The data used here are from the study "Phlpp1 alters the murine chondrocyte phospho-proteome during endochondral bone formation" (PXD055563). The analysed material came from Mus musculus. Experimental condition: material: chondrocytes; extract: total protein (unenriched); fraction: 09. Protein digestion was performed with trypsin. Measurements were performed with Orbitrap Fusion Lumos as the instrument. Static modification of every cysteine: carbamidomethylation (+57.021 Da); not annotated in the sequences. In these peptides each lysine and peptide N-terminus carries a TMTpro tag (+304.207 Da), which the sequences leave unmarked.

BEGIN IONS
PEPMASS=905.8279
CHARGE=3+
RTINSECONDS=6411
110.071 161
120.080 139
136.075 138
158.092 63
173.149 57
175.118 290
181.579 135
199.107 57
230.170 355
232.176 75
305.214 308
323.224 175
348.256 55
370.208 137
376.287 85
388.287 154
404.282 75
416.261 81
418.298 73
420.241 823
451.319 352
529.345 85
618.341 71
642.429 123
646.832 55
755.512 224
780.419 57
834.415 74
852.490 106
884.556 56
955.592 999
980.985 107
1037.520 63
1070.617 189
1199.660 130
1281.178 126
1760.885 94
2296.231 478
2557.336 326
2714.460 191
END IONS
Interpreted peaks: y1 175.118, y3 416.261, y4 529.345, y5 642.429, y6 755.512, y7 884.556, y8 955.592, y9 1070.617, y10 1199.660, y17 2296.231, b1 420.241, b3 618.341, b5 834.415, b10 1760.885, b12(2+) 980.985, b13(2+) 1037.520, y1-17 158.092, int. PT 199.107, imm. Y 136.075, intact tag 305.214
What it could be:
#1 DPTSESYKEDAELLLQIR, probability 99%
Modifications: only the fixed ones
Monoisotopic mass: 2714.4624 Da
Matched intensity: 61%
Bond coverage: 12 of 17
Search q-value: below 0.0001
Organism: Mus musculus
Observed mass: 2714.462 Da